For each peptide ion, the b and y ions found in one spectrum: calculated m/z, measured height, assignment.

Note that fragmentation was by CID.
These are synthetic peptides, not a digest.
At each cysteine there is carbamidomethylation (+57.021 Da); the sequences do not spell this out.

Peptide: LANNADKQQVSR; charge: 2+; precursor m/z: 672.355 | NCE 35
moz=262.151 | y=21 | ion=y2+,
moz=299.171 | y=4 | ion=b3+,
moz=361.219 | y=14 | ion=y3+,
moz=373.219 | y=2 | ion=y6++,
moz=413.214 | y=6 | ion=b4+,
moz=430.733 | y=2 | ion=y7++,
moz=466.251 | y=4 | ion=y8++,
moz=484.251 | y=11 | ion=b5+,
moz=489.278 | y=35 | ion=y4+,
moz=492.249 | y=2 | ion=b9++,
moz=523.273 | y=20 | ion=y9++,
moz=541.783 | y=1 | ion=b10++,
moz=580.294 | y=100 | ion=y10++,
moz=599.278 | y=29 | ion=b6+,
moz=615.813 | y=53 | ion=y11++,
moz=617.337 | y=62 | ion=y5+,
moz=727.373 | y=6 | ion=b7+,
moz=745.432 | y=81 | ion=y6+,
moz=855.432 | y=8 | ion=b8+,
moz=860.458 | y=60 | ion=y7+,
moz=931.496 | y=34 | ion=y8+,
moz=983.490 | y=5 | ion=b9+,
moz=1045.538 | y=13 | ion=y9+,
moz=1082.559 | y=10 | ion=b10+,
moz=1159.581 | y=6 | ion=y10+,
moz=1169.591 | y=4 | ion=b11+,
moz=1230.619 | y=1 | ion=y11+

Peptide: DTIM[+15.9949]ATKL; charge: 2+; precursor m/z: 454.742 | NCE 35
moz=132.102 | y=6 | ion=y1+,
moz=217.082 | y=6 | ion=b2+,
moz=260.197 | y=16 | ion=y2+,
moz=330.166 | y=2 | ion=b3+,
moz=346.704 | y=15 | ion=y6++,
moz=361.245 | y=5 | ion=y3+,
moz=389.194 | y=100 | ion=b7++,
moz=397.228 | y=3 | ion=y7++,
moz=432.282 | y=10 | ion=y4+,
moz=477.201 | y=7 | ion=b4+,
moz=548.238 | y=5 | ion=b5+,
moz=579.317 | y=17 | ion=y5+,
moz=649.286 | y=33 | ion=b6+,
moz=692.401 | y=11 | ion=y6+,
moz=777.381 | y=52 | ion=b7+,
moz=793.449 | y=1 | ion=y7+

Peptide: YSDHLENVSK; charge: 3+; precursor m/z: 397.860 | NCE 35
moz=117.576 | y=1 | ion=y2++,
moz=147.113 | y=12 | ion=y1+,
moz=167.110 | y=1 | ion=y3++,
moz=224.132 | y=5 | ion=y4++,
moz=234.145 | y=18 | ion=y2+,
moz=251.103 | y=19 | ion=b2+,
moz=252.098 | y=8 | ion=b4++,
moz=288.653 | y=1 | ion=y5++,
moz=308.640 | y=5 | ion=b5++,
moz=333.213 | y=9 | ion=y3+,
moz=345.195 | y=17 | ion=y6++,
moz=366.130 | y=3 | ion=b3+,
moz=373.161 | y=11 | ion=b6++,
moz=413.725 | y=31 | ion=y7++,
moz=430.183 | y=6 | ion=b7++,
moz=447.256 | y=29 | ion=y4+,
moz=471.238 | y=100 | ion=y8++,
moz=479.717 | y=3 | ion=b8++,
moz=503.188 | y=13 | ion=b4+,
moz=523.233 | y=6 | ion=b9++,
moz=576.299 | y=19 | ion=y5+,
moz=616.273 | y=2 | ion=b5+,
moz=689.383 | y=12 | ion=y6+,
moz=745.315 | y=2 | ion=b6+,
moz=826.442 | y=1 | ion=y7+,
moz=859.358 | y=3 | ion=b7+,
moz=941.469 | y=1 | ion=y8+,
moz=958.427 | y=1 | ion=b8+,
moz=1028.501 | y=1 | ion=y9+

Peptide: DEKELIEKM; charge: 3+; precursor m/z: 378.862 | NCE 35
moz=150.058 | y=8 | ion=y1+,
moz=187.090 | y=1 | ion=b3++,
moz=204.102 | y=1 | ion=y3++,
moz=245.077 | y=11 | ion=b2+,
moz=251.611 | y=3 | ion=b4++,
moz=260.644 | y=29 | ion=y4++,
moz=278.153 | y=9 | ion=y2+,
moz=308.153 | y=11 | ion=b5++,
moz=317.186 | y=12 | ion=y5++,
moz=364.695 | y=40 | ion=b6++,
moz=407.196 | y=100 | ion=y3+,
moz=429.216 | y=3 | ion=b7++,
moz=445.754 | y=57 | ion=y7++,
moz=502.214 | y=23 | ion=b4+,
moz=510.276 | y=14 | ion=y8++,
moz=520.280 | y=36 | ion=y4+,
moz=615.298 | y=52 | ion=b5+,
moz=633.364 | y=1 | ion=y5+,
moz=728.383 | y=2 | ion=b6+,
moz=762.407 | y=1 | ion=y6+,
moz=857.425 | y=1 | ion=b7+

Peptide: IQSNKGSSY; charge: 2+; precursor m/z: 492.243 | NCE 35
moz=182.081 | y=12 | ion=y1+,
moz=242.150 | y=25 | ion=b2+,
moz=269.113 | y=8 | ion=y2+,
moz=271.134 | y=1 | ion=y5++,
moz=286.164 | y=1 | ion=b5++,
moz=329.182 | y=4 | ion=b3+,
moz=356.145 | y=2 | ion=y3+,
moz=358.190 | y=6 | ion=b7++,
moz=371.672 | y=1 | ion=y7++,
moz=401.706 | y=12 | ion=b8++,
moz=413.167 | y=9 | ion=y4+,
moz=435.701 | y=16 | ion=y8++,
moz=541.262 | y=3 | ion=y5+,
moz=571.320 | y=8 | ion=b5+,
moz=628.341 | y=5 | ion=b6+,
moz=655.305 | y=8 | ion=y6+,
moz=715.373 | y=13 | ion=b7+,
moz=742.337 | y=100 | ion=y7+,
moz=802.405 | y=10 | ion=b8+,
moz=870.395 | y=6 | ion=y8+

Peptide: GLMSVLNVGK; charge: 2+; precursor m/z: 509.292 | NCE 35
moz=147.113 | y=1 | ion=y1+,
moz=171.113 | y=7 | ion=b2+,
moz=204.134 | y=12 | ion=y2+,
moz=302.153 | y=11 | ion=b3+,
moz=303.203 | y=11 | ion=y3+,
moz=315.203 | y=1 | ion=y6++,
moz=358.719 | y=1 | ion=y7++,
moz=389.185 | y=11 | ion=b4+,
moz=417.246 | y=45 | ion=y4+,
moz=424.239 | y=82 | ion=y8++,
moz=488.254 | y=48 | ion=b5+,
moz=530.330 | y=100 | ion=y5+,
moz=601.338 | y=29 | ion=b6+,
moz=629.398 | y=18 | ion=y6+,
moz=715.381 | y=5 | ion=b7+,
moz=716.430 | y=62 | ion=y7+,
moz=814.449 | y=14 | ion=b8+,
moz=847.471 | y=35 | ion=y8+,
moz=871.471 | y=7 | ion=b9+

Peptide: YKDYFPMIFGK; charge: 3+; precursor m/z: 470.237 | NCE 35
moz=146.586 | y=1 | ion=b2++,
moz=147.113 | y=1 | ion=y1+,
moz=176.105 | y=1 | ion=y3++,
moz=204.100 | y=2 | ion=b3++,
moz=204.134 | y=2 | ion=y2+,
moz=285.632 | y=1 | ion=b4++,
moz=292.166 | y=1 | ion=b2+,
moz=298.167 | y=1 | ion=y5++,
moz=346.694 | y=100 | ion=y6++,
moz=351.203 | y=9 | ion=y3+,
moz=359.166 | y=37 | ion=b5++,
moz=407.692 | y=25 | ion=b6++,
moz=420.228 | y=2 | ion=y7++,
moz=464.287 | y=31 | ion=y4+,
moz=473.212 | y=1 | ion=b7++,
moz=529.754 | y=5 | ion=b8++,
moz=559.273 | y=1 | ion=y9++,
moz=570.256 | y=5 | ion=b4+,
moz=595.327 | y=15 | ion=y5+,
moz=603.289 | y=2 | ion=b9++,
moz=623.320 | y=2 | ion=y10++,
moz=692.380 | y=57 | ion=y6+,
moz=717.324 | y=44 | ion=b5+,
moz=814.377 | y=1 | ion=b6+,
moz=839.448 | y=1 | ion=y7+,
moz=945.417 | y=2 | ion=b7+,
moz=1058.502 | y=1 | ion=b8+

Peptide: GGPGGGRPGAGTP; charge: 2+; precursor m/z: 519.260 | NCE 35
moz=212.103 | y=1 | ion=b3+,
moz=217.118 | y=1 | ion=y2+,
moz=269.124 | y=4 | ion=b4+,
moz=270.138 | y=1 | ion=b7++,
moz=274.140 | y=1 | ion=y3+,
moz=326.146 | y=6 | ion=b5+,
moz=328.180 | y=1 | ion=y7++,
moz=345.177 | y=1 | ion=y4+,
moz=356.690 | y=1 | ion=y8++,
moz=383.167 | y=2 | ion=b6+,
moz=385.201 | y=1 | ion=y9++,
moz=402.198 | y=1 | ion=y5+,
moz=411.204 | y=1 | ion=b11++,
moz=413.712 | y=1 | ion=y10++,
moz=461.728 | y=91 | ion=b12++,
moz=462.238 | y=100 | ion=y11++,
moz=490.749 | y=1 | ion=y12++,
moz=499.251 | y=21 | ion=y6+,
moz=539.268 | y=27 | ion=b7+,
moz=636.321 | y=1 | ion=b8+,
moz=655.352 | y=3 | ion=y7+,
moz=693.343 | y=1 | ion=b9+,
moz=712.374 | y=8 | ion=y8+,
moz=764.380 | y=7 | ion=b10+,
moz=769.395 | y=11 | ion=y9+,
moz=821.401 | y=4 | ion=b11+,
moz=826.417 | y=5 | ion=y10+,
moz=922.449 | y=49 | ion=b12+,
moz=923.469 | y=15 | ion=y11+

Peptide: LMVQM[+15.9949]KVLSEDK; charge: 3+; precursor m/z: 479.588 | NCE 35
moz=147.113 | y=1 | ion=y1+,
moz=196.095 | y=1 | ion=y3++,
moz=239.611 | y=1 | ion=y4++,
moz=245.132 | y=17 | ion=b2+,
moz=262.140 | y=13 | ion=y2+,
moz=296.153 | y=1 | ion=y5++,
moz=344.200 | y=2 | ion=b3+,
moz=345.687 | y=1 | ion=y6++,
moz=374.198 | y=2 | ion=b6++,
moz=391.182 | y=2 | ion=y3+,
moz=409.735 | y=32 | ion=y7++,
moz=423.732 | y=16 | ion=b7++,
moz=472.259 | y=1 | ion=b4+,
moz=483.252 | y=1 | ion=y8++,
moz=523.790 | y=2 | ion=b9++,
moz=547.282 | y=13 | ion=y9++,
moz=588.312 | y=4 | ion=b10++,
moz=591.298 | y=25 | ion=y5+,
moz=596.816 | y=100 | ion=y10++,
moz=619.294 | y=1 | ion=b5+,
moz=645.825 | y=2 | ion=b11++,
moz=662.336 | y=33 | ion=y11++,
moz=690.367 | y=2 | ion=y6+,
moz=747.389 | y=3 | ion=b6+,
moz=818.462 | y=1 | ion=y7+,
moz=846.458 | y=3 | ion=b7+,
moz=959.542 | y=1 | ion=b8+,
moz=965.497 | y=1 | ion=y8+,
moz=1046.574 | y=1 | ion=b9+